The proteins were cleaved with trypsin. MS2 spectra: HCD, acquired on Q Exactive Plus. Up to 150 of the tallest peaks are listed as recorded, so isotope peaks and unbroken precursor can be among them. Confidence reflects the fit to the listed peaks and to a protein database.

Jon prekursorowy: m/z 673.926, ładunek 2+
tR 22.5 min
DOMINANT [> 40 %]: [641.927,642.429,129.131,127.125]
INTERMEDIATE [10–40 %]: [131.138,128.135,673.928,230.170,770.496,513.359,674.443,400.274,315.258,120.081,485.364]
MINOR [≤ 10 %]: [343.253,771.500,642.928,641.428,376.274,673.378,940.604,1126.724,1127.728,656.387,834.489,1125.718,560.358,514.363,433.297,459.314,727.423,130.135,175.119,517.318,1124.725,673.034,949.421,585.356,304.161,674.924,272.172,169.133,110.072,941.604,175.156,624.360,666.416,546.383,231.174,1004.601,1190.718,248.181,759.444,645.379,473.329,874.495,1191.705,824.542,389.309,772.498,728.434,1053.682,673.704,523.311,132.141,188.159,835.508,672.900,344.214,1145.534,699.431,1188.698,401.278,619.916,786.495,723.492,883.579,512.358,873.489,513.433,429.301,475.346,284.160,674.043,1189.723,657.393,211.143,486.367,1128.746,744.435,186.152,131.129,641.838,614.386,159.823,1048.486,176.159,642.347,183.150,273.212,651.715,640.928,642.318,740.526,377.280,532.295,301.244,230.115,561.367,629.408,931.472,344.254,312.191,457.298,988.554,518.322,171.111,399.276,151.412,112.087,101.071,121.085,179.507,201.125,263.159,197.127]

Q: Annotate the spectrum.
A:
376.274  y(1) +K(+229.16)
523.311  y(2) +M(+15.99)
624.360  y(3) +T
834.489  y(5) +PI
1004.601  y(7) +GL
343.253  b(1) +(+229.16)-I
400.274  b(2) +G
513.359  b(3) +L
723.492  b(5) +PI
824.542  b(6) +T
459.314  y(2)-CH4SO
560.358  y(3)-CH4SO
770.496  y(5)-CH4SO
883.579  y(6)-CH4SO
940.604  y(7)-CH4SO
315.258  a(1)
485.364  a(3)
641.927  precursor-CH4SO 2+
673.928  precursor 2+
312.191  PIT internal
230.170  tag ion
127.125  reporter
128.135  reporter
129.131  reporter
130.135  reporter
131.138  reporter
132.141  reporter isotope
231.174  tag ion isotope
344.254  b(1) isotope
377.280  y(1) isotope
401.278  b(2) isotope
486.367  a(3) isotope
514.363  b(3) isotope
642.429  precursor-CH4SO 2+ isotope
642.928  precursor-CH4SO 2+ 2nd isotope
771.500  y(5)-CH4SO isotope
772.498  y(5)-CH4SO 2nd isotope
941.604  y(7)-CH4SO isotope

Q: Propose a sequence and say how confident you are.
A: (+229.16)-IGLPITM(+15.99)K(+229.16) (prob. 0.99)